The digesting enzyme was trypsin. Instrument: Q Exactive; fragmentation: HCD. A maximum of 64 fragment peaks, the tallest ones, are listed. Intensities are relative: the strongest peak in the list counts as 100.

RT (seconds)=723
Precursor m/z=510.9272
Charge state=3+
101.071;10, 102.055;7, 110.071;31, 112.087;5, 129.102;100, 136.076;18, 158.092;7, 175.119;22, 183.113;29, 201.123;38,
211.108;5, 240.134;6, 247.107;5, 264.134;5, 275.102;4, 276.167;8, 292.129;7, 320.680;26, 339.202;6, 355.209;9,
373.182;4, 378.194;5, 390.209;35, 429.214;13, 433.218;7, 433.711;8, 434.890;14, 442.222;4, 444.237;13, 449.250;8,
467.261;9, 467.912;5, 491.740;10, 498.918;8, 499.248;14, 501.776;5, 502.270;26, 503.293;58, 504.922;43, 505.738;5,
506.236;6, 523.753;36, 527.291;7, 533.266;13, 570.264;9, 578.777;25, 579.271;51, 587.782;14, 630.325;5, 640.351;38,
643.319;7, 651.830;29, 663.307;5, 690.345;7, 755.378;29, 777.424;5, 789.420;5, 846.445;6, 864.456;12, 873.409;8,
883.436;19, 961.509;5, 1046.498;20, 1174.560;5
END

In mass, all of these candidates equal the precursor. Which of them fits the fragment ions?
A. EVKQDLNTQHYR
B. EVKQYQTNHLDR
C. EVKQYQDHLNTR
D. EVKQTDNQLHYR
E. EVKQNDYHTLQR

EVKQYQDHLNTR (C).

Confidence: near certain
Ions assigned: 175.119 y1, 276.167 y2, 390.209 y3, 503.293 y4, 640.351 y5, 320.680 y5++, 755.378 y6, 378.194 y6++, 883.436 y7, 442.222 y7++, 1046.498 y8, 523.753 y8++, 1174.560 y9, 587.782 y9++, 651.830 y10++, 434.890 y10+++, 467.912 y11+++, 158.092 y1-NH3, 373.182 y3-NH3, 433.218 y7-H2O++, 433.711 y7-NH3++, 578.777 y9-H2O++, 579.271 y9-NH3++, 643.319 y10-NH3++, 211.108 b2-H2O, 339.202 b3-H2O, 467.261 b4-H2O, 630.325 b5-H2O, 873.409 b7-H2O, 505.738 b8-H2O++, 102.055 a1, 201.123 a2, 504.922 parent-H2O+++, 264.134 internal-QY-CO, 292.129 internal-QY, 101.071 Q immonium, 110.071 H immonium, 112.087 R-NH3 immonium, 136.076 Y immonium, 506.236 b8-H2O++ iso1